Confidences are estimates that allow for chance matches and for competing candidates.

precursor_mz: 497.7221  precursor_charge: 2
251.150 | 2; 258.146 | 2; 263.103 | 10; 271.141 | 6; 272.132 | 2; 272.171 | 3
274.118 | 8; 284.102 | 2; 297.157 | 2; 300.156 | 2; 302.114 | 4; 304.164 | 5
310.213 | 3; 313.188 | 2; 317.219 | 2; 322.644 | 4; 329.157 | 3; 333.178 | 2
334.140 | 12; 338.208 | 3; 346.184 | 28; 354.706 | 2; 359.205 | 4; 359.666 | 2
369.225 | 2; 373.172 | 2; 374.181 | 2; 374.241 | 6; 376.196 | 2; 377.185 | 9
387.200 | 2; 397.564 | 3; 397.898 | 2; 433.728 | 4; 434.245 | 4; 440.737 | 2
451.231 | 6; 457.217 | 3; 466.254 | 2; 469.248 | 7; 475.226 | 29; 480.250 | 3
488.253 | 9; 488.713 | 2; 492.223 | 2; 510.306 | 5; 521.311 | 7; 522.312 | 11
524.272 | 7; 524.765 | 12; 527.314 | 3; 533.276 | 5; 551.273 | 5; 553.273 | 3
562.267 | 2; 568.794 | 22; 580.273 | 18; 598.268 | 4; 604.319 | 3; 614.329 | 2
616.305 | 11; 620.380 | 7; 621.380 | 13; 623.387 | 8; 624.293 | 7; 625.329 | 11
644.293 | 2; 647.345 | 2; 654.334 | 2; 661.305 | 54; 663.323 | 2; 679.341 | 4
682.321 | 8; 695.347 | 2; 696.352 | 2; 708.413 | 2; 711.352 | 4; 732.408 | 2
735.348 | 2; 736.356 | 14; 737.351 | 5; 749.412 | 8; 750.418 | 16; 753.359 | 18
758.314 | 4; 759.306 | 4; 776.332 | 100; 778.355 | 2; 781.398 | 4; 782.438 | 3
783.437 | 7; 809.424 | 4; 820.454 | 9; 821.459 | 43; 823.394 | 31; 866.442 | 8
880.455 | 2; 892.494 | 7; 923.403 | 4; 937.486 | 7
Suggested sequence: AFDWEGNR
ID confidence: 99%
Mods: none; Formula: C44H59N13O14; Precursor error: -0.8 ppm; Intensity explained: 32%; Bond coverage: 5 of 7; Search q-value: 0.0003; Source protein: Peptide chain release factor 3 (prfC, Q1CZP6); Measured neutral mass: 993.430 Da
Fragment annotation: 346.184 = y3; 475.226 = y4; 661.305 = y5; 776.332 = y6; 923.403 = y7; 334.140 = b3; 272.132 = y2-NH3; 329.157 = y3-NH3; 457.217 = y4-H2O; 322.644 = y5-NH3^2; 759.306 = y6-NH3; 488.713 = precursor-H2O^2
Another precursor seems to contribute: TAAEVFGVAK [z=2] - 317.219 = y3; 373.172 = b4; 374.241 = y4; 521.311 = y5; 620.380 = y6; 820.454 = y8

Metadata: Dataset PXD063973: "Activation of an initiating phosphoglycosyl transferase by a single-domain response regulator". Species sampled: Myxococcus xanthus DK 1622. The sample: strain: DK1622 background; material: cells. Proteins were proteolysed with trypsin. For these measurements the instrument was Orbitrap Exploris 480 and fragmentation was done by HCD.